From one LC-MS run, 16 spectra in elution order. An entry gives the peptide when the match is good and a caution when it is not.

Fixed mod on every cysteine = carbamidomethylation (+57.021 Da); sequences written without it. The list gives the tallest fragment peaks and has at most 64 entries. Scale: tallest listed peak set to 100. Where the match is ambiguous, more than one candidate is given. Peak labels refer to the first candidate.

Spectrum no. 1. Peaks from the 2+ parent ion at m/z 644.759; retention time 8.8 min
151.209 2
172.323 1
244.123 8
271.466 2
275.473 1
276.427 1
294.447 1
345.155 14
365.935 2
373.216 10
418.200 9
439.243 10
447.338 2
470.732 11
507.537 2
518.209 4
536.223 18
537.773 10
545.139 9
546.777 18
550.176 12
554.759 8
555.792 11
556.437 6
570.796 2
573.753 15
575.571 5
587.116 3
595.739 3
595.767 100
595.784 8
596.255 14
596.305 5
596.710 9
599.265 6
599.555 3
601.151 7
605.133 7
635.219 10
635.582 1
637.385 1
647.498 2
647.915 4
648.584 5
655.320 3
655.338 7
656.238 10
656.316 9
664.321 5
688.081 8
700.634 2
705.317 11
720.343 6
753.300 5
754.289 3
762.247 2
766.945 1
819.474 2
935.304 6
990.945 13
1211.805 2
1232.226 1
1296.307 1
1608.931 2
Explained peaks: 595.767 parent-H3PO4(2+), 536.223 b4, 656.238 y5, 418.200 y3, 753.300 y6, 518.209 b4-H2O, 655.320 y6-H3PO4
Shortlist:
* T[Phospho]PRTPAS[Phospho]QDR	moderate
* TPRT[Phospho]PAS[Phospho]QDR	very low
The fragments leave the site open.

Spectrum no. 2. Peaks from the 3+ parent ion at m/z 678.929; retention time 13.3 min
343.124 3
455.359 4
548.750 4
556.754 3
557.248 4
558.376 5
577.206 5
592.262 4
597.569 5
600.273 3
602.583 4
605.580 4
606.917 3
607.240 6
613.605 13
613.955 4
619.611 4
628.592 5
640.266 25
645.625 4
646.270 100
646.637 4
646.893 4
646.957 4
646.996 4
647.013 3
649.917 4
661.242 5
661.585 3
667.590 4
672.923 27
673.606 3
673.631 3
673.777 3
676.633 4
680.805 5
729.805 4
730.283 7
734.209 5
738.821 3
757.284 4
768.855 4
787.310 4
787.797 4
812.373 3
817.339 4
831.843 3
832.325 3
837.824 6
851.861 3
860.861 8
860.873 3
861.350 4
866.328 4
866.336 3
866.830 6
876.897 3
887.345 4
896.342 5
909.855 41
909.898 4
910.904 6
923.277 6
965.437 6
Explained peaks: 646.270 parent-H3PO4(3+), 909.855 y15(2+), 672.923 parent-H2O(3+), 860.861 y15-H3PO4(2+), 837.824 y13(2+), 923.277 y7, 866.830 y14(2+)+i, 577.206 b6, 680.805 y11-H3PO4(2+), 649.917 y16(3+), 817.339 y14-H3PO4(2+), 787.310 y12(2+), 343.124 b4-H2O, 556.754 b10(2+), 866.336 y14(2+)
Shortlist:
* SESGTDLREHS[Phospho]PS[Phospho]ESEK	low
* SESGTDLREHS[Phospho]PSES[Phospho]EK	very low
* SESGTDLREHSPS[Phospho]ES[Phospho]EK	very low
The fragments leave the site open.

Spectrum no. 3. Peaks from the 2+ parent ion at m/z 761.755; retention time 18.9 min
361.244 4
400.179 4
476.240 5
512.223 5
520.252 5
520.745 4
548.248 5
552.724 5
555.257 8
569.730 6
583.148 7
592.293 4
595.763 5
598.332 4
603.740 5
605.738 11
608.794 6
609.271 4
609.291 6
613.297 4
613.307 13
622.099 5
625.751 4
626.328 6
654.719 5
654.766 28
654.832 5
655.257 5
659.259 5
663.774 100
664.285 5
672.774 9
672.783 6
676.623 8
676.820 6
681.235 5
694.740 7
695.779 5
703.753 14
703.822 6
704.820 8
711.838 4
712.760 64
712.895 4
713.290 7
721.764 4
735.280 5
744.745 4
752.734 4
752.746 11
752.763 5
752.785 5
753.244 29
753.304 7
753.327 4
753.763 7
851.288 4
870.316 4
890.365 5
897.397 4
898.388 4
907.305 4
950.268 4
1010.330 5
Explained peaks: 712.760 parent-H3PO4(2+), 753.244 parent-NH3(2+), 752.746 parent-H2O(2+)
Shortlist:
* YS[Phospho]CIDDS[Phospho]AFER	low

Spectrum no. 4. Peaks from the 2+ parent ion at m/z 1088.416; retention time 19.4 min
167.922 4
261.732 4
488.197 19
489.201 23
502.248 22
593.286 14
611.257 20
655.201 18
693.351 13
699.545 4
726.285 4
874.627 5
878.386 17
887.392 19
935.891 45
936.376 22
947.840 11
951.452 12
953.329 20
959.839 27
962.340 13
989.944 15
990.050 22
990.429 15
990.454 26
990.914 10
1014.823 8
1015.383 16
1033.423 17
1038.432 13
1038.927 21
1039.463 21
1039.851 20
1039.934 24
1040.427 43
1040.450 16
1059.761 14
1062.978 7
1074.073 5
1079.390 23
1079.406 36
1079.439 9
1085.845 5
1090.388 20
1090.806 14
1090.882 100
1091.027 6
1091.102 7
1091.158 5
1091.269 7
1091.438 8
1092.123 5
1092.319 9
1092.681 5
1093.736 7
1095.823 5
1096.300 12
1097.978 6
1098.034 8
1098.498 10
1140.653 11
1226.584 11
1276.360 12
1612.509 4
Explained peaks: 1079.406 parent-H2O(2+), 959.839 y16(2+), 488.197 b4, 655.201 b5, 593.286 y5, 951.452 y8
Shortlist:
* KEDDS[Phospho]S[Phospho]QSSTCVVDTTTR	low
* KEDDSSQS[Phospho]S[Phospho]TCVVDTTTR	very low
* KEDDS[Phospho]SQS[Phospho]STCVVDTTTR	very low
* KEDDS[Phospho]SQSS[Phospho]TCVVDTTTR	very low
The fragments leave the site open.

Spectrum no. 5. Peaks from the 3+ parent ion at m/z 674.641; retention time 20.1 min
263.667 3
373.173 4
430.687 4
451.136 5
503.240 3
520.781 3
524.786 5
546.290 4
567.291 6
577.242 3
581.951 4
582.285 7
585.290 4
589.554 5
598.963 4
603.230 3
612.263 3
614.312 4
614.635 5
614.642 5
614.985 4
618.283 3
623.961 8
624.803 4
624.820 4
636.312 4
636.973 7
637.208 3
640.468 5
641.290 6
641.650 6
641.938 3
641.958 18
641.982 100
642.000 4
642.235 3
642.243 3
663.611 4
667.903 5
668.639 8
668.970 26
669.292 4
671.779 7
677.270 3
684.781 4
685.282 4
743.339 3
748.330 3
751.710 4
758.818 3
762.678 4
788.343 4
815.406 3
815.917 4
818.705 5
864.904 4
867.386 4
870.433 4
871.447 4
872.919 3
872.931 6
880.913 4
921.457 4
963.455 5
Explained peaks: 641.982 parent-H3PO4(3+), 668.970 parent-NH3(3+), 668.639 parent-H2O(3+), 582.285 y15(3+)+i, 567.291 y9(2+), 430.687 y7-NH3(2+), 581.951 y15(3+), 373.173 y3-H2O, 624.803 y10(2+), 503.240 y8(2+), 815.406 y14(2+), 748.330 y6
Shortlist:
* T[Phospho]PNGPNIDKKEEDLEDK	high
Mods: phosphorylation on T1
Share of listed intensity explained: 42%
Order not fixed by the main ion series: T1-P2, G4-I7, K10-E11, E12-K17

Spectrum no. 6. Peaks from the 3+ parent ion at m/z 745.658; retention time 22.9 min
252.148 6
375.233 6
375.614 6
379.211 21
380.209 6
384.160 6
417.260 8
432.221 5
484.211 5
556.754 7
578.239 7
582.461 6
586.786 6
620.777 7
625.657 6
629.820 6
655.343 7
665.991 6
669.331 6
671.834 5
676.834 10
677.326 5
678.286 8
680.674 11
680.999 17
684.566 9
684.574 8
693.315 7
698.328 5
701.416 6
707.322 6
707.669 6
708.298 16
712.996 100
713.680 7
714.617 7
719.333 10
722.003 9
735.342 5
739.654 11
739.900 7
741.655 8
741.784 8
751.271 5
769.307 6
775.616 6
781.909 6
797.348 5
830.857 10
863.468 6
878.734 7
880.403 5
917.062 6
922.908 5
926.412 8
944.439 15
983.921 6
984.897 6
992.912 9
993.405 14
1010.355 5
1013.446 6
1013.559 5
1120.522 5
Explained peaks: 712.996 parent-H3PO4(3+), 379.211 b3, 993.405 y16(2+)+i, 739.654 parent-H2O(3+), 992.912 y16(2+), 678.286 b11(2+), 620.777 b10(2+), 983.921 y16-H2O(2+), 669.331 y6-H3PO4, 384.160 y6(2+), 880.403 y7, 432.221 y3
Shortlist:
* LHQVVETS[Phospho]HEDLPAS[Phospho]QER	moderate
* LHQVVET[Phospho]SHEDLPAS[Phospho]QER	very low
The fragments leave the site open.

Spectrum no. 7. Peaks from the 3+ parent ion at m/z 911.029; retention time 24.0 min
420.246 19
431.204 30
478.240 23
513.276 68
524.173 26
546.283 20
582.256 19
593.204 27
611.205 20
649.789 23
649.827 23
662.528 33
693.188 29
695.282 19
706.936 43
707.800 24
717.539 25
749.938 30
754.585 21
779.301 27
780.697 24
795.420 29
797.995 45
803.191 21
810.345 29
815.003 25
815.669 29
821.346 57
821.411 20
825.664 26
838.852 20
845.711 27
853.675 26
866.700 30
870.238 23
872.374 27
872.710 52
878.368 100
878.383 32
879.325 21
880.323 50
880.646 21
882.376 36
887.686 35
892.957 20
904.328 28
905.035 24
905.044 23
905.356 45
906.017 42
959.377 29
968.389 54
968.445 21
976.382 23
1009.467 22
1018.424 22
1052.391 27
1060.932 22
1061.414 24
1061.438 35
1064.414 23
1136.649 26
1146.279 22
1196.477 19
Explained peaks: 878.368 parent-H3PO4(3+), 513.276 y5, 797.995 y23(3+), 905.356 parent-NH3(3+), 1061.438 y20(2+)+i, 959.377 y18-NH3(2+), 779.301 b8-H2O, 524.173 b5, 649.789 y12(2+), 1060.932 y20(2+), 611.205 b6
Shortlist:
* ATS[Phospho]PSSSVSGDFDDGHHS[Phospho]VSTPGPSR	very low
* ATS[Phospho]PSSSVSGDFDDGHHSVS[Phospho]TPGPSR	very low
* ATS[Phospho]PSSSVSGDFDDGHHSVST[Phospho]PGPSR	very low
The fragments leave the site open.

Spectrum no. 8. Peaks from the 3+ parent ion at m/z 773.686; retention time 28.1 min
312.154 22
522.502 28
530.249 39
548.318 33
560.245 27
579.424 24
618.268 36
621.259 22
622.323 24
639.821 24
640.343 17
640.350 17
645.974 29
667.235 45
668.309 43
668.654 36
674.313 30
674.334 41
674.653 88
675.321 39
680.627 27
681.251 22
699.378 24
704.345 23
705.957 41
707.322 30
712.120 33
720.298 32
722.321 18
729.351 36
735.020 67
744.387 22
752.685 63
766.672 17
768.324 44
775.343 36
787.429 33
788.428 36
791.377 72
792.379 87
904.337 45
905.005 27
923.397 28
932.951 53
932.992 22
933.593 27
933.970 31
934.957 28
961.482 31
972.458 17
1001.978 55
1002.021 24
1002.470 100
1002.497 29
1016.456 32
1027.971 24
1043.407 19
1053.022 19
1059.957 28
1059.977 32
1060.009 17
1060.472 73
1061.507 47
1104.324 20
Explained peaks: 791.377 y14(2+), 932.951 y17(2+), 787.429 y7, 720.298 b7-H2O, 1016.456 y18(2+), 1059.957 y19(2+), 639.821 y11(2+), 1027.971 y19-CH4SO(2+), 704.345 y12(2+), 640.343 b7-H3PO4
Shortlist:
* SISS[Phospho]PSVSSETM[Oxidation]DKPVDLSTR	moderate
* S[Phospho]ISSPSVSSETM[Oxidation]DKPVDLSTR	very low
* SIS[Phospho]SPSVSSETM[Oxidation]DKPVDLSTR	very low
The fragments leave the site open.

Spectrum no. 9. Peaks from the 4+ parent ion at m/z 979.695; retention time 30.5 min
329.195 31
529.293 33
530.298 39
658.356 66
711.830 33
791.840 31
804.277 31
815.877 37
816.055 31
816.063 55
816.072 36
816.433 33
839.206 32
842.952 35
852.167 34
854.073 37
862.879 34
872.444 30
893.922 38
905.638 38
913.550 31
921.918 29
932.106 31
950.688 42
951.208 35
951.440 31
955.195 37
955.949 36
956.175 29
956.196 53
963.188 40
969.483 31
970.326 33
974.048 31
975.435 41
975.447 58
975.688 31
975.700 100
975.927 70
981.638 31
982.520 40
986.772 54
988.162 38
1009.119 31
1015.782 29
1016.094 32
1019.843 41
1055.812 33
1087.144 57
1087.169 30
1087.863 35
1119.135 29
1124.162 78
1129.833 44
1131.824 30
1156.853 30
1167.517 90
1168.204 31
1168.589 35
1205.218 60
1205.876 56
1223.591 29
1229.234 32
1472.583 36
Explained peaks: 1167.517 y32(3+), 1205.218 y33(3+), 1087.144 y30(3+), 1129.833 y31(3+), 975.435 parent-NH3(4+), 955.195 parent-H3PO4(4+), 529.293 b6, 975.688 parent-NH3(4+)+i, 872.444 b9, 921.918 b18-H2O(2+)
Shortlist:
* SGSALLQSQSSTEDPKDEPAELKPDSEDLS[Phospho]SQSSASK	very low
* SGSALLQSQSSTEDPKDEPAELKPDSEDLSS[Phospho]QSSASK	very low
* SGSALLQSQSSTEDPKDEPAELKPDSEDLSSQS[Phospho]SASK	very low
* SGSALLQSQSS[Phospho]TEDPKDEPAELKPDSEDLSSQSSASK	very low
The fragments leave the site open.

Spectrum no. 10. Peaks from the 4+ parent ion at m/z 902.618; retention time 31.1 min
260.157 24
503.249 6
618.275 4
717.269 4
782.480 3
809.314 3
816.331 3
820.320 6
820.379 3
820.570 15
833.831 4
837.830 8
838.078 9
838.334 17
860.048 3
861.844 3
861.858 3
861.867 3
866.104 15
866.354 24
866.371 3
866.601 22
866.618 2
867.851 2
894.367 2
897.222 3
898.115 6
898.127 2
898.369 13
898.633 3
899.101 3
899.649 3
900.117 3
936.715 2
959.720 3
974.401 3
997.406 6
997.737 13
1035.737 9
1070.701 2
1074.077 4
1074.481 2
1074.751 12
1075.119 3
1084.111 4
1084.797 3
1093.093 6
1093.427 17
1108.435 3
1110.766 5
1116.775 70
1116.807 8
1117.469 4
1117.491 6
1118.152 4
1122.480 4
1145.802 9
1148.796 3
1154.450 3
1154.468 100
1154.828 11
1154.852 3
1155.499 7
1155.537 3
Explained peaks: 1154.468 b31(3+), 1116.775 b30(3+), 260.157 y2, 838.334 y30(4+), 1093.427 b29(3+)+i, 898.369 parent-NH3(4+), 1035.737 b27(3+), 503.249 y5, 1093.093 b29(3+), 997.406 b17(2+), 898.115 parent-H2O(4+), 1074.077 b28(3+), 618.275 y6
Shortlist:
* TRDDGDEEGLLTHS[Phospho]EEELEHSQDTDADDGALQ	very low
* TRDDGDEEGLLTHSEEELEHS[Phospho]QDTDADDGALQ	very low
* TRDDGDEEGLLTHSEEELEHSQDT[Phospho]DADDGALQ	very low
* TRDDGDEEGLLT[Phospho]HSEEELEHSQDTDADDGALQ	very low
The fragments leave the site open.

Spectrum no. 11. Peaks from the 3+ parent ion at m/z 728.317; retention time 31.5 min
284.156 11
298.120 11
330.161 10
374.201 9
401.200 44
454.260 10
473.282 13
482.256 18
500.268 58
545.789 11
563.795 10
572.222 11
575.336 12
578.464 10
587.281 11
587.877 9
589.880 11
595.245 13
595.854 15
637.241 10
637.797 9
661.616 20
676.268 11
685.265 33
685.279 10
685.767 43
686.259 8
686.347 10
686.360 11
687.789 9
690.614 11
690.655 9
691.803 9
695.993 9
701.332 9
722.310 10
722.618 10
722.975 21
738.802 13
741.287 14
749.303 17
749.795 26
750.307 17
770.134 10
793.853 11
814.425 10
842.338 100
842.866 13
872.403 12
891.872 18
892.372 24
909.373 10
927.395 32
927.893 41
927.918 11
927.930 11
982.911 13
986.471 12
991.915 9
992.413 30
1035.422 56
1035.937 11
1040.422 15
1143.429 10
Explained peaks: 842.338 y13(2+), 500.268 b5, 1035.422 y17(2+), 401.200 b4, 685.767 y11(2+)+i, 927.893 y15(2+)+i, 685.265 y11(2+), 927.395 y15(2+), 892.372 y14(2+)+i, 891.872 y14(2+), 482.256 b5-H2O, 749.303 y12(2+), 982.911 y16-H2O(2+), 572.222 y9(2+), 676.268 y11-H2O(2+), 722.310 parent-H2O(3+), 686.347 b6, 330.161 b3, 1143.429 y9, 814.425 b7, 991.915 y16(2+)
Shortlist:
* LSEAVWQPEEHY[Phospho]SSSPEK	high
Mods: phosphorylation on Y12
Share of listed intensity explained: 52%
Order not fixed by the main ion series: P8-E9, E10-K18

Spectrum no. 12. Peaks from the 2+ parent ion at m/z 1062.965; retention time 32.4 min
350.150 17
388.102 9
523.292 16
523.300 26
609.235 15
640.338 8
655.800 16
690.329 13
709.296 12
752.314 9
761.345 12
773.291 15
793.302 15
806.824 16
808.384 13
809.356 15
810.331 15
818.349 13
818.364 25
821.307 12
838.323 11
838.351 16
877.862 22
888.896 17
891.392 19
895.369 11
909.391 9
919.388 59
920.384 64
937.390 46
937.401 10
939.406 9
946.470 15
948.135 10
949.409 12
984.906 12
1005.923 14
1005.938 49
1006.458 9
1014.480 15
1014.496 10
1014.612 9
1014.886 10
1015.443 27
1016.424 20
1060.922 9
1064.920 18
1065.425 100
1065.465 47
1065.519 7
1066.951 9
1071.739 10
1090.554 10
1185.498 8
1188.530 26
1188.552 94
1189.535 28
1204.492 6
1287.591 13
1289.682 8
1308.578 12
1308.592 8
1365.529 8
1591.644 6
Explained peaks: 920.384 b7-H2O+i, 919.388 b7-H2O, 937.390 b7, 1189.535 y12+i, 1188.530 y12, 523.300 y5, 1016.424 b8-H2O, 350.150 b2, 810.331 a6, 1287.591 y13, 818.349 y8, 761.345 y7, 838.323 b6, 1090.554 y12-H3PO4, 909.391 a7
Shortlist:
* YWEEETVPTTAGAS[Phospho]PGPPR	high
Mods: phosphorylation on S14
Share of listed intensity explained: 30%
Order not fixed by the main ion series: Y1-W2, E3-T6, P8-A11, A13-S14, P15-R19

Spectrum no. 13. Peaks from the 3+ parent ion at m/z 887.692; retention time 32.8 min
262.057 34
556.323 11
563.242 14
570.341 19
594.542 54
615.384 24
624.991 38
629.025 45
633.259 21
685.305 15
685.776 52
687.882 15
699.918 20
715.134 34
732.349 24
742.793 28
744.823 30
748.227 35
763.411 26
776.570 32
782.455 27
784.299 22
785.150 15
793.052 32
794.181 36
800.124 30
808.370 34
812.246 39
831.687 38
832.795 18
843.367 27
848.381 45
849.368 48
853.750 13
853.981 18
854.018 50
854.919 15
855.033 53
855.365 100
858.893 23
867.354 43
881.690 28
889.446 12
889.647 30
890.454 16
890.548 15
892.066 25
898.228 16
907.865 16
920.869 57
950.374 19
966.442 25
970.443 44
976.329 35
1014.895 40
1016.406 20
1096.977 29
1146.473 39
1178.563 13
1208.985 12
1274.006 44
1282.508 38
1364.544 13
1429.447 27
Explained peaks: 855.365 parent-H3PO4(3+)+i, 920.869 b16(2+), 855.033 parent-H3PO4(3+), 848.381 b8, 1274.006 y22-NH3(2+), 1014.895 y17(2+), 1282.508 y22(2+), 1096.977 y19-H3PO4(2+), 742.793 b13(2+), 881.690 parent-H2O(3+), 633.259 b6, 950.374 y8, 1208.985 b22-H3PO4(2+)
Shortlist:
* PTGDFDSKPS[Phospho]WADQVEEEGEDDK	high
* PTGDFDS[Phospho]KPSWADQVEEEGEDDK	very low
The fragments leave the site open.
Mods: phosphorylation on S10
Share of listed intensity explained: 27%
Order not fixed by the main ion series: T2-D6, S7-K8, P9-D13, Q14-V15, E17-K23

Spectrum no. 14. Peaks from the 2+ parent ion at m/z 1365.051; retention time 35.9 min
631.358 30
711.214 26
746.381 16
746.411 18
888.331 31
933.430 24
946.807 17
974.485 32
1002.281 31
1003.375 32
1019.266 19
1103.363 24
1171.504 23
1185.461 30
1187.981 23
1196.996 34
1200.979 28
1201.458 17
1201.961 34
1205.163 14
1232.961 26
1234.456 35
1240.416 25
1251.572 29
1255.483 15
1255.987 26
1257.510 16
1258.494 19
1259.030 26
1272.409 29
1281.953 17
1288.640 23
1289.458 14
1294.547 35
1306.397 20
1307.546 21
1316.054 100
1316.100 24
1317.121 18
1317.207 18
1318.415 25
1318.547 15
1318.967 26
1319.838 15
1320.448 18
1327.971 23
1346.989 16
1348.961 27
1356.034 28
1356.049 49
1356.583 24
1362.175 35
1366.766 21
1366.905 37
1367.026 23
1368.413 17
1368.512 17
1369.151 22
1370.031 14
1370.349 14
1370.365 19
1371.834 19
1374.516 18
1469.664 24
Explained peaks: 1316.054 parent-H3PO4(2+), 1356.049 parent-H2O(2+), 974.485 y8, 631.358 y5, 1185.461 b19(2+), 1259.030 y21-H3PO4(2+), 746.381 y6, 1257.510 y20(2+)
Shortlist:
* NTFTAWSDEES[Phospho]DYEIDDRDVNK	low
* NTFTAWS[Phospho]DEESDYEIDDRDVNK	very low
* NTFT[Phospho]AWSDEESDYEIDDRDVNK	very low
The fragments leave the site open.

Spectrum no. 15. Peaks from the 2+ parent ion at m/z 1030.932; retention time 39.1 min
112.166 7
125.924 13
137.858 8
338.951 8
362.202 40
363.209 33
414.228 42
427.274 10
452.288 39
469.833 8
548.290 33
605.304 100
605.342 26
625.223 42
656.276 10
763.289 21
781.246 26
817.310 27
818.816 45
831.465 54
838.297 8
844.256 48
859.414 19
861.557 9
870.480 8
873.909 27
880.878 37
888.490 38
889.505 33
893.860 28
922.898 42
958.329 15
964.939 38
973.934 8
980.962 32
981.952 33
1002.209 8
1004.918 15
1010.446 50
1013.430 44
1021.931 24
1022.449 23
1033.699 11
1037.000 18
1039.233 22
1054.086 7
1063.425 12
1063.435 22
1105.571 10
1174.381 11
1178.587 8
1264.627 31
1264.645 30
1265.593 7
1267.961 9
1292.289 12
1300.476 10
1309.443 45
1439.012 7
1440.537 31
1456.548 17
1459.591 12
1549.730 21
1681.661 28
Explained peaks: 605.304 y5, 831.465 y7, 922.898 y16(2+), 362.202 y3, 888.490 y8, 981.952 parent-H3PO4(2+), 548.290 y4, 1681.661 b15-H2O, 873.909 y16-H3PO4(2+), 1021.931 parent-H2O(2+), 1549.730 y14, 1456.548 b13, 870.480 y8-H2O
Shortlist:
* DTQS[Phospho]PSTCSEGLLGWSQK	high
Mods: phosphorylation on S4
Share of listed intensity explained: 30%
Order not fixed by the main ion series: D1-T2, Q3-S4, P5-E10, S16-K18

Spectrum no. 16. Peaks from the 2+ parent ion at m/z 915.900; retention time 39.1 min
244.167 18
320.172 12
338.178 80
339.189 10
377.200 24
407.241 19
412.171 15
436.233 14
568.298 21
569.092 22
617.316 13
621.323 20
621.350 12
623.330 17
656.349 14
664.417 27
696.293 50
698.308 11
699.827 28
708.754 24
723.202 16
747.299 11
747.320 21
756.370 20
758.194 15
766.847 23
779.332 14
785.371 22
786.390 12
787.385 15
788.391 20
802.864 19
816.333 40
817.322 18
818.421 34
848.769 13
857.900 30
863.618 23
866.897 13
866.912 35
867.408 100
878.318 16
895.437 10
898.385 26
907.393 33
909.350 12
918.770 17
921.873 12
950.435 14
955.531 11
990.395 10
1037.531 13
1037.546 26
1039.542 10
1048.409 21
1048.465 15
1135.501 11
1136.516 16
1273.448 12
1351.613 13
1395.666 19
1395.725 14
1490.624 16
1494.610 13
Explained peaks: 338.178 b3, 696.293 y6, 866.912 parent-H3PO4(2+), 907.393 parent-NH3(2+), 766.847 y13-H3PO4(2+), 621.323 b5, 244.167 y2, 779.332 y7-H3PO4, 1037.531 b9-H3PO4, 320.172 b3-H2O, 698.308 y12-H3PO4(2+), 747.299 y12(2+), 1135.501 b9, 990.395 y8
Shortlist:
* SLHPWYGIT[Phospho]PTSS[Phospho]PK	moderate
* SLHPWYGIT[Phospho]PTS[Phospho]SPK	very low
* SLHPWYGIT[Phospho]PT[Phospho]SSPK	very low
The fragments leave the site open.

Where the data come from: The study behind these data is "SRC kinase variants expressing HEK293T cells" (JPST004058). The biological material was derived from Homo sapiens. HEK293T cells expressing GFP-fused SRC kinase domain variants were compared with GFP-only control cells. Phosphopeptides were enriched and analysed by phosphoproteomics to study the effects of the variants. Recorded for this sample: strain: HEK293T; material: cell lysate; extract: TiO2 phosphopeptide enrichment; genotype: GFP only (control). Protein cleavage by trypsin.